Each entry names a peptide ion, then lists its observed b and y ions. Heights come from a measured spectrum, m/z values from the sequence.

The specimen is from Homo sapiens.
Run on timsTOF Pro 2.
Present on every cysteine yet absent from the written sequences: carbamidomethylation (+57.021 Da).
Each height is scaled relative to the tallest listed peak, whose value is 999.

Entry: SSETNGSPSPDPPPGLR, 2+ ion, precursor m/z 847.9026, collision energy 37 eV
304.114 460 b3
442.277 412 y4
539.330 412 y5
636.383 926 y6
663.258 251 b7
760.311 449 b8
847.343 383 b9
848.462 999 y8
935.495 230 y9
944.396 292 b10
1032.547 204 y10
1059.422 335 b11
1119.579 226 y11
1176.601 262 y12

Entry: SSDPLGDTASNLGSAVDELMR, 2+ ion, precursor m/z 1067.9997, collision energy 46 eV
290.098 630 b3
500.235 419 b5
548.286 320 y4
557.257 364 b6
663.313 391 y5
672.284 999 b7
762.381 283 y6
773.331 450 b8
833.419 338 y7
844.368 310 b9
931.400 490 b10
977.472 153 y9
1045.443 495 b11
1090.556 360 y10
1158.527 310 b12
1215.549 468 b13
1291.631 419 y12
1362.668 306 y13
1373.618 454 b15
1463.716 261 y14

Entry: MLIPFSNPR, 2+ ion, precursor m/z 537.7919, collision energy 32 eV
245.132 162 b2
358.216 248 b3
473.247 256 y4
620.315 340 y5
717.368 999 y6
830.452 353 y7
943.536 110 y8

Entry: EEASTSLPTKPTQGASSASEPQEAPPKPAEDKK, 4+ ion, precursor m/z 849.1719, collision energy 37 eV
330.130 444 b3
417.162 840 b4
518.209 515 b5
540.806 695 y10^2
605.241 568 b6
605.327 458 y11^2
687.367 981 y6
717.883 537 y13^2
718.325 524 b7
749.873 942 b15^2
782.404 334 y14^2
815.378 392 b8
825.920 607 y15^2
836.905 616 b17^2
861.439 568 y16^2
872.423 238 b18^2
904.955 396 y17^2
916.426 66 b9
948.471 607 y18^2
1009.568 427 y9
1012.500 862 y20^2
1076.529 999 y21^2
1127.053 449 y22^2
1175.580 422 y23^2
1242.621 295 b12

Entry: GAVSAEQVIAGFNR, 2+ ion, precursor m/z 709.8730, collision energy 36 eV
228.134 319 b3
289.162 435 y2
315.166 443 b4
386.203 512 b5
436.230 299 y3
493.252 779 y4
515.246 317 b6
564.289 999 y5
643.305 329 b7
677.373 772 y6
742.373 270 b8
776.441 415 y7
855.457 156 b9
904.500 581 y8
926.494 579 b10
983.516 148 b11
1033.542 638 y9
1104.580 423 y10
1130.584 351 b12
1191.612 428 y11
1290.680 190 y12

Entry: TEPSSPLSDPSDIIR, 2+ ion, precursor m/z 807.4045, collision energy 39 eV
415.182 946 b4
712.351 901 b7
799.383 992 b8
1112.595 999 y10
1199.627 473 y11
1439.690 841 b14

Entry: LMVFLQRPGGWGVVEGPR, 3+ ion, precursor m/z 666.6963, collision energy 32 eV
329.193 155 y3
344.200 377 b3
491.269 206 b4
555.788 157 y11^2
557.304 565 y5
604.353 231 b5
633.839 380 y12^2
697.868 999 y13^2
713.394 337 y7
754.410 621 y14^2
827.944 320 y15^2
877.478 595 y16^2
899.473 171 y8
942.999 331 y17^2
1110.569 285 y11